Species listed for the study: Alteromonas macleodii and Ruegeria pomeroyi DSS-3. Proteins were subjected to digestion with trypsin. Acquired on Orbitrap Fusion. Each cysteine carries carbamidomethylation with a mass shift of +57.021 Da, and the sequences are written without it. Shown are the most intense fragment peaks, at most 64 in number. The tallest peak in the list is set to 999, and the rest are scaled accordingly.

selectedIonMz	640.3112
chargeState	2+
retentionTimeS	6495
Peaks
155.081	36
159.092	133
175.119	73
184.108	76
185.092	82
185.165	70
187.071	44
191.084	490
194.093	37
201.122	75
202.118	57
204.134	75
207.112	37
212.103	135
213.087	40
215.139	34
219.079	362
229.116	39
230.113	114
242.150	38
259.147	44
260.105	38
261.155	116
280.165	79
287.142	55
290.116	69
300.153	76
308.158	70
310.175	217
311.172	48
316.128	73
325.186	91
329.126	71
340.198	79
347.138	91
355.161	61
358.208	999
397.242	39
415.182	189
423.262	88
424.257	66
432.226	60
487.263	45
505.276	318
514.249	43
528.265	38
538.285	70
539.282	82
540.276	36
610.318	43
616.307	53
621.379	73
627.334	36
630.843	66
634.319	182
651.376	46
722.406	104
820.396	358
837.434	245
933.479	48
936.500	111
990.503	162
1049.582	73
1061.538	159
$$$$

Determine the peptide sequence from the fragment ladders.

Given a precursor m/z of 640.3112 and a charge of 2+, the neutral mass equals 1278.608 Da.

y fragments, read from the C-terminus, starting with one water and one proton (19.018):
y2 204.134: +185.116 = tentatively G + K, order unknown
y3 261.155: +57.021 = G
y4 358.208: +97.053 = P
y5 505.276: +147.068 = F
y6 634.319: +129.043 = E
y7 820.396: +186.077 = W
y8 933.479: +113.083 = L/I
y9 990.503: +57.024 = G
y10 1061.538: +71.035 = A
Interval from the last y ion to the full peptide (MH+): 218.08 = tentatively A + M(+15.99), or M + S, order unknown

b fragments, read from the N-terminus, starting with one proton (1.007):
b2 219.079: +218.072 = tentatively A + M(+15.99), or M + S, order unknown
b3 290.116: +71.037 = A
b4 347.138: +57.022 = G

Result: <218.072>AGLWEFPG<185.116>, incomplete where a mass is shown. L stands for leucine or isoleucine, which have the same mass.

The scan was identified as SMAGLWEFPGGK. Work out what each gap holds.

The gap of 218.072 is SM, calculated 218.073.
The gap of 185.116 is GK, calculated 185.116.
Its calculated mass is 1278.607 Da, and the precursor gives 1278.608.

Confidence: 99%
Peak identities:
int. PG: 155.081
immonium W: 159.092
a_2: 191.084
y_2: 204.134
int. PGG: 212.103
b_2: 219.079
int. AGL: 242.150
int. MAG: 260.105
y_3: 261.155
b_3: 290.116
int. WE: 316.128
b_4-H2O: 329.126
y_4-H2O: 340.198
b_4: 347.138
y_4: 358.208
y_5: 505.276
y_6-H2O: 616.307
y_6: 634.319
y_7: 820.396
y_8: 933.479
y_9: 990.503
y_10: 1061.538
Probable second peptide in the scan: QTLVDALDIYK (2+), giving b_2 230.113, y_2 310.175, y_3 423.262, y_4 538.285, y_6 722.406, y_7 837.434, y_8 936.500, y_9 1049.582